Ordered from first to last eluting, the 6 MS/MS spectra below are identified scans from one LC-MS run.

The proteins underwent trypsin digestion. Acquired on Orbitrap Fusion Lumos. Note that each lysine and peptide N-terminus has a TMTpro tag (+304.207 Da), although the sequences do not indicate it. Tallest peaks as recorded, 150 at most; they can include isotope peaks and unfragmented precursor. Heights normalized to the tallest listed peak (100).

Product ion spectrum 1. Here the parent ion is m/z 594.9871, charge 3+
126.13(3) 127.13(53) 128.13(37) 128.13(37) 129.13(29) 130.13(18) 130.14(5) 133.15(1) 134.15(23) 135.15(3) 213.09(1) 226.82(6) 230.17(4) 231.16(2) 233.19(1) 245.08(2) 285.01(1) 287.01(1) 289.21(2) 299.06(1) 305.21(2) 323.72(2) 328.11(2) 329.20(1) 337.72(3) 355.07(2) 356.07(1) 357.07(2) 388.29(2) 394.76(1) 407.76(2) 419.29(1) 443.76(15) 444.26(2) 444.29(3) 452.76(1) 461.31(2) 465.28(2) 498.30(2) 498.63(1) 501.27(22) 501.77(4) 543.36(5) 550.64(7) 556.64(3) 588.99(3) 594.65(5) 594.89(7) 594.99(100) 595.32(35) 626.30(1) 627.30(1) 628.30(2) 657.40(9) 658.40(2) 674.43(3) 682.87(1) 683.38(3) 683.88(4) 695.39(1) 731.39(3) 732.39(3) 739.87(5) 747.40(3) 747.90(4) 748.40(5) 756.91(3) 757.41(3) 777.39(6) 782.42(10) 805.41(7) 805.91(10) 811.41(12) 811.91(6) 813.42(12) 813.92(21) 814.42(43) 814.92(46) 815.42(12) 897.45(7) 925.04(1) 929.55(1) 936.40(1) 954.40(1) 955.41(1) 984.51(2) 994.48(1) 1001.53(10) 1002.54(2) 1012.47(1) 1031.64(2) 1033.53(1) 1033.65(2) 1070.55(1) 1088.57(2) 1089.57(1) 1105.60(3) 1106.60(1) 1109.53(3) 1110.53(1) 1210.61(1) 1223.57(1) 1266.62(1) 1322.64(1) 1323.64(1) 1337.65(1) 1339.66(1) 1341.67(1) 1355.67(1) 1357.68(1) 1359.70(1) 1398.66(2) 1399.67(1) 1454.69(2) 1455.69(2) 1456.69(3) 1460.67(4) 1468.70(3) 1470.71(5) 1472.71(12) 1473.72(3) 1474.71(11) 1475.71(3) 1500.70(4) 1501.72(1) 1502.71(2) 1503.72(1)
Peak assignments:
* 126.13 = reporter
* 127.13 = reporter
* 128.13 = reporter
* 128.13 = reporter
* 129.13 = reporter
* 130.13 = reporter
* 130.14 = reporter
* 133.15 = reporter
* 134.15 = reporter
* 135.15 = reporter
* 231.16 = b1(2+)
* 245.08 = y2-H2O
* 305.21 = cleaved tag
* 328.11 = int PDD
* 329.20 = b3-NH3(2+)
* 337.72 = b3(2+)
* 443.76 = b5(2+)
* 444.26 = b5(2+) iso1
* 461.31 = b1
* 501.27 = b6(2+)
* 501.77 = b6(2+) iso1
* 543.36 = b2-NH3
* 588.99 = p-H2O(3+)
* 594.99 = p(3+)
* 595.32 = p(3+) iso1
* 657.40 = b3-NH3
* 674.43 = b3
* 695.39 = y3
* 782.42 = y4
* 897.45 = y5
* 984.51 = b6-NH3
* 1001.53 = b6
* 1002.54 = b6 iso1
* 1012.47 = y6
* 1070.55 = b7-H2O
* 1088.57 = b7
* 1089.57 = b7 iso1
* 1109.53 = y7
* 1110.53 = y7 iso1
* 1223.57 = y8
* 1322.64 = y9
* 1323.64 = y9 iso1
Hits:
  RVNPDDSKED (99%)
Theoretical neutral mass: 1781.9405 Da; Error: -0.6 ppm

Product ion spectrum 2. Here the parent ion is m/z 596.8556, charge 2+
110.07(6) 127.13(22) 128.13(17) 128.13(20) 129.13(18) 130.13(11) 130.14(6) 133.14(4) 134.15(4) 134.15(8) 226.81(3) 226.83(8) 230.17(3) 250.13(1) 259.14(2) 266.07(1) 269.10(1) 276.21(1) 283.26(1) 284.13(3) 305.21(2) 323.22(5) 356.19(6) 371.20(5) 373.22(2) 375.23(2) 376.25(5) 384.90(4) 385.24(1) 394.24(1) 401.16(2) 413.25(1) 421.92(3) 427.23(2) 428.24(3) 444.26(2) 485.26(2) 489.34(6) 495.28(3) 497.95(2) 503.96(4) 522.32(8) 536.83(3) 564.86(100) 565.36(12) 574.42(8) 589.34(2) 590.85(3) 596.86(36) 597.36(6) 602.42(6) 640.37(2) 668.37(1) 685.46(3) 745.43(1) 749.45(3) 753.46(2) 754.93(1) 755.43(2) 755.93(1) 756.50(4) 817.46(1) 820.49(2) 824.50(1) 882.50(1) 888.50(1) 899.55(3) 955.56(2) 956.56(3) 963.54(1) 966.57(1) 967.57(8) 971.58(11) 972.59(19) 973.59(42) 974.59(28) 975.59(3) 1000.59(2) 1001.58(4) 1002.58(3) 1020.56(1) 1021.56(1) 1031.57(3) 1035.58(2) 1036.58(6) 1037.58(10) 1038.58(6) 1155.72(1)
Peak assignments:
* 127.13 = reporter
* 128.13 = reporter
* 128.13 = reporter
* 129.13 = reporter
* 130.13 = reporter
* 130.14 = reporter
* 133.14 = reporter
* 134.15 = reporter
* 134.15 = reporter
* 259.14 = y2-NH3
* 305.21 = cleaved tag
* 356.19 = y3-NH3
* 373.22 = y3
* 376.25 = b1
* 427.23 = y4-NH3
* 444.26 = y4
* 489.34 = b2
* 564.86 = p-CH4SO(2+)
* 565.36 = p-CH4SO(2+) iso1
* 574.42 = a3
* 596.86 = p(2+)
* 597.36 = p(2+) iso1
* 602.42 = b3
* 640.37 = y6-CH4SO
* 685.46 = b4-CH4SO
* 749.45 = b4
* 753.46 = y7-CH4SO
* 817.46 = y7
* 820.49 = b5
* 1000.59 = b7-H2O
Hits:
  ALIM(+15.99)APTR (90%)
Theoretical neutral mass: 1191.6970 Da; Error: -0.3 ppm

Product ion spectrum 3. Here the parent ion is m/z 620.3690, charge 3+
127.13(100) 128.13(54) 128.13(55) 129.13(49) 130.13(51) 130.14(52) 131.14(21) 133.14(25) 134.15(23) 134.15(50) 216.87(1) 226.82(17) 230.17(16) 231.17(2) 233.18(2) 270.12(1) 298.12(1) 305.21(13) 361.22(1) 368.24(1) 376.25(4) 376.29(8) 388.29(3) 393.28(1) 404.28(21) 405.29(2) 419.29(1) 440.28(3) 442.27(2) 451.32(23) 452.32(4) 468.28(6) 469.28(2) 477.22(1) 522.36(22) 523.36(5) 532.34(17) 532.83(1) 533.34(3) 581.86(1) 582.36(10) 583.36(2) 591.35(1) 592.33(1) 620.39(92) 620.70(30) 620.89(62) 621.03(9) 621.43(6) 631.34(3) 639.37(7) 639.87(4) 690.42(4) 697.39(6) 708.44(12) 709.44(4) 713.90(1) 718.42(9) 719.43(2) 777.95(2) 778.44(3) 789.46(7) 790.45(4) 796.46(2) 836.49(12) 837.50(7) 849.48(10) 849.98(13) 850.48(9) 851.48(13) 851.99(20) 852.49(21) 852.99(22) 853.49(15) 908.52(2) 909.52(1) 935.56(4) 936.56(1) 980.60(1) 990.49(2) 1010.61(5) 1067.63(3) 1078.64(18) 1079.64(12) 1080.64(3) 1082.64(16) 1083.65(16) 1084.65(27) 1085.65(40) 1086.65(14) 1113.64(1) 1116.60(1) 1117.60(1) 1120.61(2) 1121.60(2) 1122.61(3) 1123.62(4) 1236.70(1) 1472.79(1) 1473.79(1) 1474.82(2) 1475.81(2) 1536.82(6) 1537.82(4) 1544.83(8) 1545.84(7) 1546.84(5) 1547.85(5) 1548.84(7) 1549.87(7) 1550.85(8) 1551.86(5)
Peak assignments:
* 127.13 = reporter
* 128.13 = reporter
* 128.13 = reporter
* 129.13 = reporter
* 130.13 = reporter
* 130.14 = reporter
* 131.14 = reporter
* 133.14 = reporter
* 134.15 = reporter
* 134.15 = reporter
* 305.21 = cleaved tag
* 440.28 = a1
* 451.32 = y1
* 452.32 = y1 iso1
* 468.28 = b1
* 469.28 = b1 iso1
* 581.86 = b4(2+)
* 582.36 = y2
* 583.36 = y2 iso1
* 631.34 = b2
* 639.37 = b5(2+)
* 639.87 = b5(2+) iso1
* 697.39 = y3
* 778.44 = y4-H2O
* 796.46 = y4
Hits:
  YYKVDMK (90%)
Theoretical neutral mass: 1858.0844 Da; Error: +0.4 ppm

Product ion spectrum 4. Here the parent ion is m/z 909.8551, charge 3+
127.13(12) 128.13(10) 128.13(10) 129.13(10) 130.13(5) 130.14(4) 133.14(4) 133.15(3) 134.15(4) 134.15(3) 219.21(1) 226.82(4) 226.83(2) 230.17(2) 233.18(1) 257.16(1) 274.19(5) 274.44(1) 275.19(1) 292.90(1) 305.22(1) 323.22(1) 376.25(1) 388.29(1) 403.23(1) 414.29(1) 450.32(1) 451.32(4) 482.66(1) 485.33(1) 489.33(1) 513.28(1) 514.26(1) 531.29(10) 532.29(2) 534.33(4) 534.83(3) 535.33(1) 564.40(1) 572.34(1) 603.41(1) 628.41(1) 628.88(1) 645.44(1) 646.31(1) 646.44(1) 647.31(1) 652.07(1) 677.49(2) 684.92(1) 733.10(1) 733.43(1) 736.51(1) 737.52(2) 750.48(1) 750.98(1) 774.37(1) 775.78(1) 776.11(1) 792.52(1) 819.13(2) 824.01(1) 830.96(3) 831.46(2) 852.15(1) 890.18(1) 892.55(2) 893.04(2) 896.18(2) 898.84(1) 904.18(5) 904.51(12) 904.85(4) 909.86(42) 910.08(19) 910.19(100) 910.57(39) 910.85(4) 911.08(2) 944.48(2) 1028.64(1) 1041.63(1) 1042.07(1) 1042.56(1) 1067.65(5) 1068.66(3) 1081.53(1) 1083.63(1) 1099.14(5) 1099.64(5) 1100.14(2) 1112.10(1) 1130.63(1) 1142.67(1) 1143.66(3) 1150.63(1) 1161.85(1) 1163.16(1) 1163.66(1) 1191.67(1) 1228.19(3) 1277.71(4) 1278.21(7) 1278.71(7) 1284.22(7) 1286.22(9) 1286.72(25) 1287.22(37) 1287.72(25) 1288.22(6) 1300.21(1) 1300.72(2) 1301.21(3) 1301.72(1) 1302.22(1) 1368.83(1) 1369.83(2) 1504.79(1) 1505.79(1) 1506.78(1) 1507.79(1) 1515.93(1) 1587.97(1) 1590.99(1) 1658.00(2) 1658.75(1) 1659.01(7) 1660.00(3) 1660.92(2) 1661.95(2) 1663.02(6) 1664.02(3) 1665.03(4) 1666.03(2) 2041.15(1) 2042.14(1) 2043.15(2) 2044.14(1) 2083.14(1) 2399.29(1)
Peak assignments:
* 127.13 = reporter
* 128.13 = reporter
* 128.13 = reporter
* 129.13 = reporter
* 130.13 = reporter
* 130.14 = reporter
* 133.14 = reporter
* 133.15 = reporter
* 134.15 = reporter
* 134.15 = reporter
* 257.16 = y2-NH3
* 274.19 = y2
* 275.19 = y2 iso1
* 305.22 = cleaved tag
* 323.22 = b3(2+)
* 376.25 = b1
* 403.23 = y3
* 489.33 = b2
* 513.28 = y4-H2O
* 514.26 = y4-NH3
* 531.29 = y4
* 532.29 = y4 iso1
* 534.33 = b7(2+)
* 534.83 = b7(2+) iso1
* 535.33 = b7(2+) iso2
* 628.41 = b3-NH3
* 645.44 = b3
* 646.31 = y5
* 646.44 = b3 iso1
* 750.48 = b8(2+)
* 750.98 = b8(2+) iso1
* 774.37 = y6
* 824.01 = b9(2+)
* 830.96 = y11(2+)
* 831.46 = y11(2+) iso1
* 892.55 = b10(2+)
* 893.04 = b10(2+) iso1
* 904.18 = p-NH3(3+)
* 904.51 = p-NH3(3+) iso1
* 904.85 = p-NH3(3+) iso2
* 909.86 = p(3+)
* 910.19 = p(3+) iso1
* 944.48 = y8
* 1041.63 = b13(2+)
* 1042.07 = y15(2+)
* 1067.65 = b7
* 1068.66 = b7 iso1
* 1081.53 = y9
* 1099.14 = b14(2+)
* 1099.64 = b14(2+) iso1
* 1100.14 = b14(2+) iso2
* 1163.16 = b15(2+)
* 1163.66 = b15(2+) iso1
* 1660.92 = y11
* 2083.14 = y15
Hits:
  ALRPLPDKFHGLQDQEVR (99%)
Theoretical neutral mass: 2726.5477 Da; Error: -1.6 ppm
Looks chimeric with: KYQDLIK [z=2] - y1 451.32, y2 564.40, y3 677.49, y4 792.52, b3 1028.64, y6 1083.63, b4 1143.66, b6 1369.83

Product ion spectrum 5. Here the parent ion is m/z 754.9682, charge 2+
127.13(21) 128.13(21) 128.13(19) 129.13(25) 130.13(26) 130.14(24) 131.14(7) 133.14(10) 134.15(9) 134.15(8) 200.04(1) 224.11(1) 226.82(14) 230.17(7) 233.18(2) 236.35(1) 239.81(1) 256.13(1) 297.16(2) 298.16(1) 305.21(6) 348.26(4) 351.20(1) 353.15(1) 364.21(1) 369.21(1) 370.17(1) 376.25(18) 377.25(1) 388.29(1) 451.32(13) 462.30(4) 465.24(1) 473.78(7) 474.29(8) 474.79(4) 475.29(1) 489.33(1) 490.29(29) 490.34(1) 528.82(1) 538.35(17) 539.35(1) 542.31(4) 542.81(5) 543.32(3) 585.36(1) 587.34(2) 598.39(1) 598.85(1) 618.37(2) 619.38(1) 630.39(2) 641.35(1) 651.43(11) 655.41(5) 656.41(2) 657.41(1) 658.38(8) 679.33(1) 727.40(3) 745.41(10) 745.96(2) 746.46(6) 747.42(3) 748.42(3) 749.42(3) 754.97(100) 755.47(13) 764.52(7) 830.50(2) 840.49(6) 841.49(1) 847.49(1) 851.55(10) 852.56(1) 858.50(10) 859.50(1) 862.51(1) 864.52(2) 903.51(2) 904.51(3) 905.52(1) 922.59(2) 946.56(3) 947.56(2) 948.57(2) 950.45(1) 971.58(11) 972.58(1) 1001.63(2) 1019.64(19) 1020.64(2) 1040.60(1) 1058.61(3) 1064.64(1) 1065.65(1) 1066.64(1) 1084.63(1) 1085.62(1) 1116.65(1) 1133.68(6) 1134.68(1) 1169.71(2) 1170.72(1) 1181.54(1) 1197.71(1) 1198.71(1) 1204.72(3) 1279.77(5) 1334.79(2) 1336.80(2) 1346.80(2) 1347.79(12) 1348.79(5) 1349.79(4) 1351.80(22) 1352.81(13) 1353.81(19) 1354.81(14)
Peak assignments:
* 127.13 = reporter
* 128.13 = reporter
* 128.13 = reporter
* 129.13 = reporter
* 130.13 = reporter
* 130.14 = reporter
* 131.14 = reporter
* 133.14 = reporter
* 134.15 = reporter
* 134.15 = reporter
* 256.13 = int PAS
* 305.21 = cleaved tag
* 348.26 = a1
* 369.21 = int PASL
* 370.17 = int NPAS
* 376.25 = b1
* 377.25 = b1 iso1
* 451.32 = y1
* 462.30 = a2
* 490.29 = b2
* 538.35 = y2
* 539.35 = y2 iso1
* 587.34 = b3
* 630.39 = a4
* 641.35 = b4-NH3
* 651.43 = y3
* 658.38 = b4
* 727.40 = b5-H2O
* 745.41 = b5
* 745.96 = p-H2O(2+)
* 746.46 = p-NH3(2+)
* 754.97 = p(2+)
* 755.47 = p(2+) iso1
* 764.52 = y4
* 830.50 = a6
* 840.49 = b6-H2O
* 841.49 = b6-H2O iso1
* 851.55 = y5
* 852.56 = y5 iso1
* 858.50 = b6
* 859.50 = b6 iso1
* 922.59 = y6
* 971.58 = b7
* 1001.63 = y7-H2O
* 1019.64 = y7
* 1020.64 = y7 iso1
* 1040.60 = b8-H2O
* 1058.61 = b8
* 1116.65 = y8-NH3
* 1133.68 = y8
* 1134.68 = y8 iso1
Hits:
  ANPASLLSK (99%)
Theoretical neutral mass: 1507.9219 Da; Error: -0.1 ppm

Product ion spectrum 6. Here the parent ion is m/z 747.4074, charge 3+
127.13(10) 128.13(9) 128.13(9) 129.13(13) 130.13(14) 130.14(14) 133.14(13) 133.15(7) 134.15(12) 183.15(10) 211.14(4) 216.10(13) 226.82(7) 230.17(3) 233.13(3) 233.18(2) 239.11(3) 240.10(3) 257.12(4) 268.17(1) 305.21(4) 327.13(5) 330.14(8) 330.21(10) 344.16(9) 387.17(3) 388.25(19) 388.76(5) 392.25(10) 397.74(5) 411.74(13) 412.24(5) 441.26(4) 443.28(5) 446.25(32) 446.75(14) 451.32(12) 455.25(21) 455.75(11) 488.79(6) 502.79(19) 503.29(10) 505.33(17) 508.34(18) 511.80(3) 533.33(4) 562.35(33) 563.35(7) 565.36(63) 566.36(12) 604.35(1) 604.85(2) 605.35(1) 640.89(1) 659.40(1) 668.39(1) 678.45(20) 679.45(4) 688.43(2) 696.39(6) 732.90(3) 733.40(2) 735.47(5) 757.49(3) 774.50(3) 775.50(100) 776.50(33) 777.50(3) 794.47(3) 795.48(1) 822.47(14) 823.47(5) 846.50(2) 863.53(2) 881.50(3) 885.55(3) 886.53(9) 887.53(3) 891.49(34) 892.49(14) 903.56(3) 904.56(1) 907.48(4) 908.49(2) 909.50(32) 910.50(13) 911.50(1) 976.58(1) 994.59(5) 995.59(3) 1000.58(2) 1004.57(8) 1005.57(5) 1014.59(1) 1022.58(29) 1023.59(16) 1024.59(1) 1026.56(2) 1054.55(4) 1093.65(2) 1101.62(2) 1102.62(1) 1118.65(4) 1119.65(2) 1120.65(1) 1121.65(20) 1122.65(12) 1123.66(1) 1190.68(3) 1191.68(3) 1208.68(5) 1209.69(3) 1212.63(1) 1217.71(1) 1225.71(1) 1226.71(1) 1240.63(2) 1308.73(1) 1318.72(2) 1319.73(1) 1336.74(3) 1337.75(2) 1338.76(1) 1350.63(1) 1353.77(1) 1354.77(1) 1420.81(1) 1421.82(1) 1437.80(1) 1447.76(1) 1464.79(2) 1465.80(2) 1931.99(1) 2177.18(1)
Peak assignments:
* 127.13 = reporter
* 128.13 = reporter
* 128.13 = reporter
* 129.13 = reporter
* 130.13 = reporter
* 130.14 = reporter
* 133.14 = reporter
* 133.15 = reporter
* 134.15 = reporter
* 305.21 = cleaved tag
* 451.32 = y1
* 505.33 = a2
* 533.33 = b2
* 668.39 = a3
* 678.45 = y3
* 679.45 = y3 iso1
* 696.39 = b3
* 735.47 = y4
* 846.50 = y5-NH3
* 863.53 = y5
* 907.48 = b5
* 908.49 = b5 iso1
* 1000.58 = y6
* 1026.56 = a6
* 1054.55 = b6
* 1212.63 = a7
* 1240.63 = b7
* 1447.76 = y9
Hits:
  LDYPNFWHQGNLK (85%)
  other (15%)
Theoretical neutral mass: 2239.2035 Da; Error: -1.4 ppm
Looks chimeric with: SIGPYSLVSQQPLGGK [z=3] - y2 508.34, b3 562.35, y3 565.36, b4 659.40, y5 775.50, b5 822.47, y6 903.56, b6 909.50, b7 1022.58, y8 1118.65, b8 1121.65, b9 1208.68, y9 1217.71, b10 1336.74, b11 1464.79